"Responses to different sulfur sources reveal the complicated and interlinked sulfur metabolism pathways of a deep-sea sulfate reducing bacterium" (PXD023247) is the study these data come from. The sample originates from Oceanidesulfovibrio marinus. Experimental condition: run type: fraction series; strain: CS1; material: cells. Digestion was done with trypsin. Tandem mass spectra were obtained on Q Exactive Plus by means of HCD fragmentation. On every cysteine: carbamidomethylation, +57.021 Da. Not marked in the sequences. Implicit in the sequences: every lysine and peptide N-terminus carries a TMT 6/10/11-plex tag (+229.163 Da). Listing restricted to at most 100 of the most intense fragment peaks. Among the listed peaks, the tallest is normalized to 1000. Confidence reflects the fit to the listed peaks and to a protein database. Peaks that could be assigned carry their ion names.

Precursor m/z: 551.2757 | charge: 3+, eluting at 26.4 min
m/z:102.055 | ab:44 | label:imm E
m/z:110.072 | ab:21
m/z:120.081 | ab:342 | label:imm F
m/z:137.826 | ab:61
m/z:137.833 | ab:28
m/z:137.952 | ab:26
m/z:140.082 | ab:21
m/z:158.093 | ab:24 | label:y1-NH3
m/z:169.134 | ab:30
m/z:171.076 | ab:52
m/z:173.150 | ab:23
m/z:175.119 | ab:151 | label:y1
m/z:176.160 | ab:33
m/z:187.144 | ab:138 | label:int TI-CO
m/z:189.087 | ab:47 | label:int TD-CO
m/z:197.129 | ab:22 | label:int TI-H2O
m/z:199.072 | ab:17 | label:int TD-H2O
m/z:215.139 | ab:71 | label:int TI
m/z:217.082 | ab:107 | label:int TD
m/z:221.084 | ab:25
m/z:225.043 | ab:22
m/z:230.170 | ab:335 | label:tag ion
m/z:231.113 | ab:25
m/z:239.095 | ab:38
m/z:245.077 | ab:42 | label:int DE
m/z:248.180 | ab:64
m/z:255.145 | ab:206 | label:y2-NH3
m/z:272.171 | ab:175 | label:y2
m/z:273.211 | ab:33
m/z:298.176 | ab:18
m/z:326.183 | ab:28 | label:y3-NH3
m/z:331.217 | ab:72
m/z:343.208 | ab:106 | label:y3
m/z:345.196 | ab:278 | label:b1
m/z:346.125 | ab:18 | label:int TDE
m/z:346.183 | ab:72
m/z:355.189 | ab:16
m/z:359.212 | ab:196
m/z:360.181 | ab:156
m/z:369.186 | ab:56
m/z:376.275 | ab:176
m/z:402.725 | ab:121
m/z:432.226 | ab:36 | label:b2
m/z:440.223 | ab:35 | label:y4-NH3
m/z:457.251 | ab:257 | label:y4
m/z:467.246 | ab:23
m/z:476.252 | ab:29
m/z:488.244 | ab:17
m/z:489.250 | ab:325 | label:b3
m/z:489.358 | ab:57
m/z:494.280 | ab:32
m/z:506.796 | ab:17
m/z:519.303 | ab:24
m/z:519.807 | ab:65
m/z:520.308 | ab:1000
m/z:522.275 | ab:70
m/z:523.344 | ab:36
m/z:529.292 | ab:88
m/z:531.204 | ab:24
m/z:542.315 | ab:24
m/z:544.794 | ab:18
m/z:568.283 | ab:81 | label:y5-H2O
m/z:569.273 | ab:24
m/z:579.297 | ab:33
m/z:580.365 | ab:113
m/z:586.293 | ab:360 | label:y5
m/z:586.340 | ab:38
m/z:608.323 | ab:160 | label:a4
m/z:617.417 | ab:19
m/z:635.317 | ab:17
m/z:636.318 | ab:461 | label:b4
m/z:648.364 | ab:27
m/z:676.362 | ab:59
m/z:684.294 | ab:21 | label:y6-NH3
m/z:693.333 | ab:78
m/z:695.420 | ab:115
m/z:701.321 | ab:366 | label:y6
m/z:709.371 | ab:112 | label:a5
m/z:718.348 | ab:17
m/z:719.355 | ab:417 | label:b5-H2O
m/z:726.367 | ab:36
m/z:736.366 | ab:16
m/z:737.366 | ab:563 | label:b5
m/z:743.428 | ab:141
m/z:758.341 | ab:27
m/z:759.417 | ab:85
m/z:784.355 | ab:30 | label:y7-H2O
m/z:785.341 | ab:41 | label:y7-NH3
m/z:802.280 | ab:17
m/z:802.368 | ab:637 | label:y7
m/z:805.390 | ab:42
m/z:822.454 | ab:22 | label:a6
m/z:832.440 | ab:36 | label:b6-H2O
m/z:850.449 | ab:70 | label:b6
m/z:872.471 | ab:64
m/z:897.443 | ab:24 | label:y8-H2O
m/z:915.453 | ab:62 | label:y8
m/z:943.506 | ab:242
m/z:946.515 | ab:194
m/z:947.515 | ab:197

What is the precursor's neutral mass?
A neutral mass of 1650.805 Da follows from (m/z − 1.00728) × 3.

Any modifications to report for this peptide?
Nope.

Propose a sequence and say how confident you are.
#1 DSGFTITDENAPR: 0.99

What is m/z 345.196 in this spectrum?
The m/z 345.196 peak is b1, meaning the first residue (D), charge 1+.

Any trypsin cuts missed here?
None.